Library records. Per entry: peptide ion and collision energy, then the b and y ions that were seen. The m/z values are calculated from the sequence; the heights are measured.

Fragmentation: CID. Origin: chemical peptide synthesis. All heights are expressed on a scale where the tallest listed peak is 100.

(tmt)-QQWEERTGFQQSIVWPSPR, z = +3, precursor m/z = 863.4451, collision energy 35
[
> (272.172 m/z, 2.00) [y2]
> (358.229 m/z, 10.00) [b1]
> (359.204 m/z, 3.00) [y3]
> (371.206 m/z, 1.00) [y6++]
> (456.257 m/z, 13.00) [y4]
> (486.287 m/z, 9.00) [b2]
> (535.293 m/z, 1.00) [y9++]
> (543.780 m/z, 9.00) [b6++]
> (594.304 m/z, 2.00) [b7++]
> (599.322 m/z, 1.00) [y10++]
> (642.336 m/z, 21.00) [y5]
> (672.367 m/z, 13.00) [b3]
> (672.857 m/z, 4.00) [y11++]
> (696.349 m/z, 5.00) [b9++]
> (741.404 m/z, 17.00) [y6]
> (751.891 m/z, 3.00) [y13++]
> (760.378 m/z, 20.00) [b10++]
> (801.409 m/z, 52.98) [b4]
> (824.407 m/z, 28.00) [b11++]
> (829.942 m/z, 22.00) [y14++]
> (854.488 m/z, 41.99) [y7]
> (867.924 m/z, 2.00) [b12++]
> (894.463 m/z, 100.00) [y15++]
> (924.466 m/z, 26.00) [b13++]
> (930.452 m/z, 14.00) [b5]
> (941.520 m/z, 11.00) [y8]
> (958.984 m/z, 9.00) [y16++]
> (974.000 m/z, 70.02) [b14++]
> (1052.024 m/z, 27.00) [y17++]
> (1067.039 m/z, 31.01) [b15++]
> (1069.579 m/z, 18.01) [y9]
> (1086.553 m/z, 3.00) [b6]
> (1116.053 m/z, 21.00) [y18++]
> (1159.082 m/z, 15.00) [b17++]
> (1187.601 m/z, 2.00) [b7]
> (1197.637 m/z, 10.00) [y10]
> (1207.608 m/z, 22.00) [b18++]
> (1244.622 m/z, 2.00) [b8]
> (1391.691 m/z, 1.00) [b9]
> (1401.727 m/z, 3.00) [y12]
> (1502.775 m/z, 6.00) [y13]
> (1946.992 m/z, 1.00) [b14]
]

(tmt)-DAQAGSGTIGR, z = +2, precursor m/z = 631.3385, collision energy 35
[
> (232.140 m/z, 3.00) [y2]
> (345.197 m/z, 54.00) [b1]
> (359.696 m/z, 1.00) [y8++]
> (416.234 m/z, 17.00) [b2]
> (423.725 m/z, 1.00) [y9++]
> (446.272 m/z, 3.00) [y4]
> (459.244 m/z, 4.00) [y10++]
> (503.294 m/z, 9.00) [y5]
> (544.293 m/z, 36.01) [b3]
> (590.326 m/z, 8.00) [y6]
> (615.330 m/z, 28.00) [b4]
> (647.347 m/z, 21.00) [y7]
> (672.351 m/z, 15.00) [b5]
> (718.384 m/z, 31.01) [y8]
> (759.383 m/z, 15.00) [b6]
> (816.405 m/z, 11.00) [b7]
> (846.443 m/z, 20.00) [y9]
> (917.453 m/z, 100.00) [b8]
> (1030.537 m/z, 13.00) [b9]
> (1087.558 m/z, 18.99) [b10]
]

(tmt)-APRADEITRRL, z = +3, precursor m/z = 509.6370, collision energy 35
[
> (329.722 m/z, 3.45) [y5++]
> (370.716 m/z, 65.49) [b5++]
> (394.243 m/z, 17.23) [y6++]
> (435.238 m/z, 6.90) [b6++]
> (451.756 m/z, 100.00) [y7++]
> (620.354 m/z, 10.34) [b9++]
> (740.425 m/z, 6.90) [b5]
> (787.478 m/z, 6.90) [y6]
]

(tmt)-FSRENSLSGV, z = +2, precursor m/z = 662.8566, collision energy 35
[
> (262.140 m/z, 5.88) [y3]
> (375.224 m/z, 14.71) [y4]
> (377.239 m/z, 11.77) [b1]
> (432.232 m/z, 17.65) [b5++]
> (462.256 m/z, 8.83) [y5]
> (464.271 m/z, 5.88) [b2]
> (475.748 m/z, 35.30) [b6++]
> (532.290 m/z, 35.30) [b7++]
> (575.806 m/z, 50.00) [b8++]
> (576.299 m/z, 58.84) [y6]
> (604.317 m/z, 100.00) [b9++]
> (620.372 m/z, 8.83) [b3]
> (749.414 m/z, 8.83) [b4]
> (861.442 m/z, 5.88) [y8]
> (863.457 m/z, 5.88) [b5]
> (948.474 m/z, 20.59) [y9]
> (950.489 m/z, 8.83) [b6]
> (1063.573 m/z, 14.71) [b7]
> (1150.605 m/z, 8.83) [b8]
]

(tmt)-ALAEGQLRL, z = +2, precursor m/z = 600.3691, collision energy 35
[
> (301.207 m/z, 33.33) [b1]
> (414.291 m/z, 33.33) [b2]
> (485.328 m/z, 38.89) [b3]
> (534.822 m/z, 88.87) [b8++]
> (586.367 m/z, 100.00) [y5]
> (614.371 m/z, 88.87) [b4]
> (671.393 m/z, 11.11) [b5]
> (715.410 m/z, 16.66) [y6]
> (786.447 m/z, 50.00) [y7]
> (799.451 m/z, 61.13) [b6]
> (899.531 m/z, 55.57) [y8]
> (912.535 m/z, 27.78) [b7]
]

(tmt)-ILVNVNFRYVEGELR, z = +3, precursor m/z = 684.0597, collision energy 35
[
> (288.203 m/z, 18.01) [y2]
> (343.254 m/z, 4.00) [b1]
> (456.338 m/z, 4.00) [b2]
> (474.267 m/z, 8.00) [y4]
> (555.407 m/z, 4.00) [b3]
> (584.809 m/z, 2.00) [y9++]
> (593.369 m/z, 7.00) [b8++]
> (603.310 m/z, 3.00) [y5]
> (669.450 m/z, 7.00) [b4]
> (702.378 m/z, 3.00) [y6]
> (724.435 m/z, 5.00) [b10++]
> (748.386 m/z, 2.00) [y12++]
> (768.518 m/z, 4.00) [b5]
> (788.956 m/z, 23.00) [b11++]
> (797.920 m/z, 5.00) [y13++]
> (817.467 m/z, 9.00) [b12++]
> (854.462 m/z, 14.00) [y14++]
> (865.441 m/z, 8.00) [y7]
> (882.561 m/z, 100.00) [b6]
> (938.530 m/z, 10.00) [b14++]
]

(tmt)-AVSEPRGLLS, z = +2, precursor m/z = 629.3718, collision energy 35
[
> (273.174 m/z, 4.00) [y5++]
> (301.207 m/z, 11.00) [b1]
> (400.276 m/z, 11.00) [b2]
> (435.256 m/z, 12.00) [b6++]
> (463.766 m/z, 2.00) [b7++]
> (487.308 m/z, 11.00) [b3]
> (520.309 m/z, 13.00) [b8++]
> (576.851 m/z, 24.00) [b9++]
> (616.350 m/z, 75.00) [b4]
> (642.393 m/z, 100.00) [y6]
> (771.436 m/z, 1.00) [y7]
> (858.468 m/z, 9.00) [y8]
> (957.536 m/z, 9.00) [y9]
> (1039.610 m/z, 1.00) [b8]
]

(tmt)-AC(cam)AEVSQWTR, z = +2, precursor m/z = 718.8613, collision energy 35
[
> (276.167 m/z, 4.00) [y2]
> (301.207 m/z, 23.00) [b1]
> (461.238 m/z, 24.00) [b2]
> (462.246 m/z, 16.00) [y3]
> (532.275 m/z, 18.99) [b3]
> (590.305 m/z, 7.00) [y4]
> (661.318 m/z, 100.00) [b4]
> (677.337 m/z, 29.00) [y5]
> (760.386 m/z, 54.98) [b5]
> (776.405 m/z, 62.01) [y6]
> (847.418 m/z, 27.00) [b6]
> (905.448 m/z, 22.00) [y7]
> (975.477 m/z, 54.98) [b7]
> (976.485 m/z, 64.01) [y8]
> (1136.515 m/z, 40.99) [y9]
> (1161.556 m/z, 17.00) [b8]
> (1262.604 m/z, 18.01) [b9]
]

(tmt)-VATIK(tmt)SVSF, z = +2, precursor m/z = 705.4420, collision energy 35
[
> (329.239 m/z, 18.99) [b1]
> (400.276 m/z, 12.00) [b2]
> (486.336 m/z, 29.00) [b5++]
> (501.323 m/z, 12.00) [b3]
> (529.852 m/z, 56.01) [b6++]
> (579.387 m/z, 100.00) [b7++]
> (614.407 m/z, 15.00) [b4]
> (622.903 m/z, 47.00) [b8++]
> (796.477 m/z, 18.01) [y5]
> (909.561 m/z, 9.00) [y6]
> (971.665 m/z, 1.00) [b5]
> (1010.608 m/z, 18.01) [y7]
> (1081.646 m/z, 40.99) [y8]
]